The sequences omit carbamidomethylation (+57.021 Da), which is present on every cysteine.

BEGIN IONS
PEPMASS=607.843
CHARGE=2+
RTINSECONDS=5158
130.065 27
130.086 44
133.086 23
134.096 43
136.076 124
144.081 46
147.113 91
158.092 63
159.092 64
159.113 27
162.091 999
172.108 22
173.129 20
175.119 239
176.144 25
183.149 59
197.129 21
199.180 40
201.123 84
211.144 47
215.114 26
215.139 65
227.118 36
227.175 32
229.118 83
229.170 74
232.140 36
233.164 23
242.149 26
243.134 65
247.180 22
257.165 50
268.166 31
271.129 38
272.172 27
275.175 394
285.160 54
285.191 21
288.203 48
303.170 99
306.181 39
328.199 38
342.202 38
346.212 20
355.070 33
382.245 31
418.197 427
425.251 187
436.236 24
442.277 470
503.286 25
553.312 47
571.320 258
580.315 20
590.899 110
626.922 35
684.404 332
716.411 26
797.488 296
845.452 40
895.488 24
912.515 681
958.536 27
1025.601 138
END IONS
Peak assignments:
  175.119 y1
  232.140 y2
  442.277 y4
  571.320 y5
  684.404 y6
  797.488 y7
  912.515 y8
  1025.601 y9
  303.170 b2
  418.197 b3
  158.092 y1-17
  215.114 y2-17
  328.199 y3-17
  425.251 y4-17
  553.312 y5-18
  895.488 y8-17
  285.160 b2-18
  162.091 a1
  275.175 a2
  183.149 internal-PL-28
  199.180 internal-LL-28
  201.123 internal-LD-28
  211.144 internal-PL
  215.139 internal-LE-28
  227.175 internal-LL
  229.118 internal-LD
  243.134 internal-LE
  268.166 internal-PLG
  342.202 internal-LDL
Peptide matches:
1. (+42.01)-FLDLLEPLGR: 99%
Modifications: acetylation on the N-terminus
Monoisotopic mass: 1213.6707 Da
Bond coverage: 8 of 9
Protein: Spectrin beta chain, erythrocytic (SPTB, P11277)
Residues: 1460-1469
Species: Homo sapiens

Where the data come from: The sample derives from Homo sapiens. Cleaved with trypsin. Fragmented using HCD.